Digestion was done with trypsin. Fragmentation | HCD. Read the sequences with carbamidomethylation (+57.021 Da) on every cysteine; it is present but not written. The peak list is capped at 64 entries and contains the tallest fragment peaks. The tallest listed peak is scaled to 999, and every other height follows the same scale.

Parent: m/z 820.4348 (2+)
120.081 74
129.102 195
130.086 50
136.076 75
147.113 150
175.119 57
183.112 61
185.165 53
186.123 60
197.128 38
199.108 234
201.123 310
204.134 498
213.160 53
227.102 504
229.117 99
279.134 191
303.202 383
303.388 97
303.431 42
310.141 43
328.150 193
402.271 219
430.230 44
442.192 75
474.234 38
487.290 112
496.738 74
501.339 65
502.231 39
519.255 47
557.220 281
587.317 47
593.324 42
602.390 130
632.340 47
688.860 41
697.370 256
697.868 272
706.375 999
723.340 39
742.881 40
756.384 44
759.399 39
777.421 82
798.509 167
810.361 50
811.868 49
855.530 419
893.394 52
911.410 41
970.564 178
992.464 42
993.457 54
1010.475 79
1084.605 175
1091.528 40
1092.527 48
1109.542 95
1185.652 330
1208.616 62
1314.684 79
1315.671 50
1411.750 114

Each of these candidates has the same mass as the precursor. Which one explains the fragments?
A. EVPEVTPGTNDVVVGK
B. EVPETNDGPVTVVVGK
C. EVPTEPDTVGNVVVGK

Answer: B, EVPETNDGPVTVVVGK.

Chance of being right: 99%
Ions assigned: 706.375 -> y14^2, 227.102 -> int PE, 204.134 -> y2, 855.530 -> y9, 303.202 -> y3, 1185.652 -> y12, 201.123 -> a2, 557.220 -> int PETND, 697.868 -> y14-NH3^2, 697.370 -> y14-H2O^2, 199.108 -> int PE-CO, 402.271 -> y4, 129.102 -> y1-H2O, 328.150 -> int PET, 970.564 -> y10, 1084.605 -> y11, 798.509 -> y8, 147.113 -> y1, 602.390 -> y6, 1411.750 -> y14, 229.117 -> b2, 1314.684 -> y13, 442.192 -> int PETN, 501.339 -> y5, 186.123 -> y2-H2O, 130.086 -> y1-NH3, 310.141 -> int PET-H2O, 593.324 -> y12^2, 197.128 -> int VP